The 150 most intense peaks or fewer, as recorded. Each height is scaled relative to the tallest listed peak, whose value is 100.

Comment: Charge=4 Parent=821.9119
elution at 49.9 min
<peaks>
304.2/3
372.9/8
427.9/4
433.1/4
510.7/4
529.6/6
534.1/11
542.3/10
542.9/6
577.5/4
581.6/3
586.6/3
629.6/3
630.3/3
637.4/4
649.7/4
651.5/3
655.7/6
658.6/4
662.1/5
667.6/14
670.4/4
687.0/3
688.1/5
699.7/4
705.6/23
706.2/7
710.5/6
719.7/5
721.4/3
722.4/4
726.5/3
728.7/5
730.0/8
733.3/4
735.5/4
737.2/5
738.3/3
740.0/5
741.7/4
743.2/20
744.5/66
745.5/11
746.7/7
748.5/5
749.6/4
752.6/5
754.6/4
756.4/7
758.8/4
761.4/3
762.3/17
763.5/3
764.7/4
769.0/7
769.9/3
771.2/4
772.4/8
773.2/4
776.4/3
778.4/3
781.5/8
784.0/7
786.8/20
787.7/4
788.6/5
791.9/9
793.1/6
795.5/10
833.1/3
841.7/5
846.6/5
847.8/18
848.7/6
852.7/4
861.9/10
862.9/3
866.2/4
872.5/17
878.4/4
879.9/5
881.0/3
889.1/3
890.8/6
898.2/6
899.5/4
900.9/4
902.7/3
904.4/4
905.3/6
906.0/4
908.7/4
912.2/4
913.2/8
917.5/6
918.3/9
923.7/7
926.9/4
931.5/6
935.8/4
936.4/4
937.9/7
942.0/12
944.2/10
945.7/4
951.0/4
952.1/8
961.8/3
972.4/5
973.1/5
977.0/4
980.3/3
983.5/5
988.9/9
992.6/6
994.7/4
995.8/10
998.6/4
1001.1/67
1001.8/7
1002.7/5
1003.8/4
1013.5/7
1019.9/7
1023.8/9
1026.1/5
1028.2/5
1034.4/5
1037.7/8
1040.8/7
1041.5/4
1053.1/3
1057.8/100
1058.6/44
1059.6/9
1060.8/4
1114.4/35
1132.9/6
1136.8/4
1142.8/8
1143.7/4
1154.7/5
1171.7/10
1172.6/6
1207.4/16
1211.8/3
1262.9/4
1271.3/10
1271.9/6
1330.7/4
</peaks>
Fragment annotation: b21++ or y30+++ (1057.8); b20++ (1001.1); y6 (744.5); b22++ (1114.4); b21+++ (705.6); b22+++ (743.2); b25+++ (847.8); y7 (872.5); b23+++ (762.3); b24++ (1207.4); y6 M+1 (745.5); y4 (534.1); b18++ (944.2); y10 (1171.7); b9++ (542.3); b25++ (1271.3); y6++ (372.9); b23++ (1142.8); y10 M+1 (1172.6); y2 (304.2)
Peptide matches: {"NRKPSLC[Carbamidomethyl]QVPSTSSTDGAGGLLGEQPLTEER": "90%"}
Formula: C135H226N42O51S
Mass error: +2.5 ppm
Explained intensity: 39%
From protein: Rho GTPase-activating protein 39 (Arhgap39, P59281)
Protein positions: 492-522
Measured neutral mass: 3283.618 Da
Order not shown by the fragments: N1-V9, P10-A18, P26-L27, T28-E29, E30-R31

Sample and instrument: Species listed for the study: Mus musculus and Rattus norvegicus. The sample: material: brain membrane fraction; treatment: affinity purification with anti-RTN4R; method: Orbitrap Elite, CID top10. Peptides were produced with trypsin as the protease. Low-resolution MS/MS; allow 0.5 m/z on fragment masses.